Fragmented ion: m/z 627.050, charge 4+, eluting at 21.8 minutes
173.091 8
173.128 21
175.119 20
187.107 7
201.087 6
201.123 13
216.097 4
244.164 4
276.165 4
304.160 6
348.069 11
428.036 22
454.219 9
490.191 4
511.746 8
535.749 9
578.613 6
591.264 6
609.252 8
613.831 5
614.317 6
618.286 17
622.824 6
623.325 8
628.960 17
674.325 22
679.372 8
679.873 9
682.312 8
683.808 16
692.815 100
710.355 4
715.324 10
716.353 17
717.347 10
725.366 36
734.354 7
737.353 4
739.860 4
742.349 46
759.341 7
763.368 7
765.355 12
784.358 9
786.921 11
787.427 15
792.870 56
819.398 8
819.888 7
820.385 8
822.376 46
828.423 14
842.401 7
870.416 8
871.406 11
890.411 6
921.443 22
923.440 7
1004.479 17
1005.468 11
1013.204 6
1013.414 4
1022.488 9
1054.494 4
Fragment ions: 175.119 -> y1 +R, 454.219 -> y7++, 535.749 -> y8++ +Y, 692.815 -> y11++ +EGQ, 742.349 -> y12++ +V, 792.870 -> y13++ +T, 842.401 -> y14++ +V, 618.286 -> b5, 765.355 -> b6 +F, 822.376 -> b7 +G, 921.443 -> b8 +V, 1022.488 -> b9 +T, 511.746 -> b9++, 890.411 -> y7-NH3, 591.264 -> y9-NH3++, 683.808 -> y11-H2O++, 784.358 -> y13-NH3++, 1004.479 -> b9-H2O, 1005.468 -> b9-NH3, 173.128 -> int(VT-CO), 201.123 -> int(VT), 490.191 -> int(PYND)
Rank 1: KPYNDFGVTVEGQYGEENFRR
Match probability: 0.90
Mods: none
Theoretical neutral mass: 2504.1721 Da
Bond coverage: 9 of 20
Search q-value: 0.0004
From protein: TonB-dependent receptor (CCNA_00210, A0A0H3C4Q2)
Location: 169-189
Protein's organism: Caulobacter vibrioides
Order not shown by the fragments: K1-D5, E11-Q13, G15-R20

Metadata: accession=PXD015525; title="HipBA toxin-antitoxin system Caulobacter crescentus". The material is from Caulobacter vibrioides NA1000. Cells lysed by pressure disruption, TCA/acetone protein precipitation, Lys-C/trypsin digestion, SCX fractionation, Fe-IMAC phosphopeptide enrichment; nano-LC C18 reversed phase, Q Exactive data-dependent MS/MS, positive mode. Conditions of this sample: strain: NA1000; material: cells; genotype: wild type; time: exponential phase; medium: PYE; extract: SCX fraction, IMAC phosphopeptide enrichment. The protease here was trypsin. MS2 spectra: HCD, acquired on Q Exactive.